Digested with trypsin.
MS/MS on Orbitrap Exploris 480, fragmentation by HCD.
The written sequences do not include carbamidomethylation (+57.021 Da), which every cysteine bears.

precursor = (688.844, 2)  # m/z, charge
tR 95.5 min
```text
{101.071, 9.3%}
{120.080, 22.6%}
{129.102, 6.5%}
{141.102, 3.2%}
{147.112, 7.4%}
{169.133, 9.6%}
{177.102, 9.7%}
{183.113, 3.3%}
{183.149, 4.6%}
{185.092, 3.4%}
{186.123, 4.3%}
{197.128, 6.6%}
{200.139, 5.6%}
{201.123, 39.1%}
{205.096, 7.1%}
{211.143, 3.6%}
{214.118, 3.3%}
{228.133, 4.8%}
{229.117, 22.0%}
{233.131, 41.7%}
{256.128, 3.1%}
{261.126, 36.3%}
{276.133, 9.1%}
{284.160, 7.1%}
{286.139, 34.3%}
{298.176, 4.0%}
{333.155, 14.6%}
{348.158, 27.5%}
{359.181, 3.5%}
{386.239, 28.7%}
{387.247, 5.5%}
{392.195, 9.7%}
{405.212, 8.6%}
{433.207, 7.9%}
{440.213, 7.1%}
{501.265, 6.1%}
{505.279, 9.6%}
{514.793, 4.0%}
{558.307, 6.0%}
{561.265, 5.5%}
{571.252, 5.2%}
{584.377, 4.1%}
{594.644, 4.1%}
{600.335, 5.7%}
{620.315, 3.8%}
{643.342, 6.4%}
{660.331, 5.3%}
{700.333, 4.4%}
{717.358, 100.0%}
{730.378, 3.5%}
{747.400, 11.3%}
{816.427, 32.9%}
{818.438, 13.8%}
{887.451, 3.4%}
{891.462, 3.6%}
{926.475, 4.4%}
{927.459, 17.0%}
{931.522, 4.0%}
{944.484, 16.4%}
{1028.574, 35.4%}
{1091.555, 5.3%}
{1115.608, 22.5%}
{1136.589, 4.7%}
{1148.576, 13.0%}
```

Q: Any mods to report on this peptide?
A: Modifications to report: none.

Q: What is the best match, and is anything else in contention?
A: {"DLGFQVPDINMK": "90%"}

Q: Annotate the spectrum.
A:
101.071  immonium Q
120.080  immonium F
129.102  y1-H2O
147.112  y1
169.133  internal VP-CO
177.102  internal GF-CO
197.128  internal VP
200.139  internal QV-CO
201.123  a2
205.096  internal GF
228.133  internal QV
229.117  b2
261.126  y2-NH3
276.133  internal FQ
286.139  b3
333.155  internal GFQ
359.181  y6++
392.195  y3
405.212  a4
433.207  b4
440.213  internal QVPD
505.279  y4
561.265  b5
571.252  internal PDINM
660.331  b6
700.333  y6-NH3
717.358  y6
816.427  y7
926.475  y8-H2O
927.459  y8-NH3
944.484  y8
1091.555  y9
1148.576  y10
Further peaks fit a co-eluting peptide: M(ox)ISPLAFVDPAAK [z=2] - b3 348.158, y4 386.239, y5 501.265, y6 600.335, y7 747.400, y8 818.438, y9 931.522, y10 1028.574, y11 1115.608